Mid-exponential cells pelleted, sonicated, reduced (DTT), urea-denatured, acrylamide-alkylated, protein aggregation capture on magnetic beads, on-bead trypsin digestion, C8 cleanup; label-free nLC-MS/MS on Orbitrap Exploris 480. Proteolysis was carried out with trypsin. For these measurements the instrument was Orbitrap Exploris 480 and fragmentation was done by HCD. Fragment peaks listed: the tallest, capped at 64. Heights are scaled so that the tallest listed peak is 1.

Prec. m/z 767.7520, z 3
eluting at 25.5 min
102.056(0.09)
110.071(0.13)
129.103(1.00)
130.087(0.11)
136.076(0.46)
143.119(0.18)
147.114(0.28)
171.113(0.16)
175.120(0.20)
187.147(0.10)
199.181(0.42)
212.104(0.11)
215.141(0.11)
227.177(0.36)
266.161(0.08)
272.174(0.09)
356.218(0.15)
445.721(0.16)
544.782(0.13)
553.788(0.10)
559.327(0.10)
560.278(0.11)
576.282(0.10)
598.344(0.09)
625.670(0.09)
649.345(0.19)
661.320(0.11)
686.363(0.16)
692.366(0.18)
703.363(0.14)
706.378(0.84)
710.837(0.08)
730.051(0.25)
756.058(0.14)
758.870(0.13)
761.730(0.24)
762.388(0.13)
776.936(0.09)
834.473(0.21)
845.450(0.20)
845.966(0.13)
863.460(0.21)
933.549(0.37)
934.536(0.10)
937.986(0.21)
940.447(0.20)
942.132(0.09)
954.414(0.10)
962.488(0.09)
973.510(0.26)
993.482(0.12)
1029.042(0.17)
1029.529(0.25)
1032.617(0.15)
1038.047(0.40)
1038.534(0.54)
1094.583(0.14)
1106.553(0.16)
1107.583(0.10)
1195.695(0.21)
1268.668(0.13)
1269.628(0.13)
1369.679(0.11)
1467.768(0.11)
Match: ILEAGQHNATAYVVKPFSVEK [99%]
PTMs: none; Chemical formula: C105H165N27O31; Calculated mass: 2300.2165 Da; Share of listed intensity explained: 64%; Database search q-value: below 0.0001; Protein: Response regulator (C3Y92_01430, A0A4P6HFT3); Location: 95-115; Observed mass: 2300.234 Da; Order not fixed by the main ion series: G5-Q6, N8-A11, P16-E20
Ions assigned:
y1-H2O 129.10
y6 706.38
immonium Y 136.08
a2 199.18
y19++ 1038.05
y8 933.55
b2 227.18
y1 147.11
y18++ 973.51
y19-NH3++ 1029.53
y20+++ 730.05
p-H2O+++ 761.73
y10 1195.70
y7 834.47
y17++ 937.99
y15++ 845.45
y18+++ 649.35
y19-H2O++ 1029.04
b11 1106.55
b3 356.22
y9 1032.62
y20++ 1094.58
b12 1269.63
immonium H 110.07
b11-H2O++ 544.78
b14 1467.77
y1-NH3 130.09
int(PFSVE) 560.28
b11++ 553.79
immonium E 102.06
y14++ 776.94
y10++ 598.34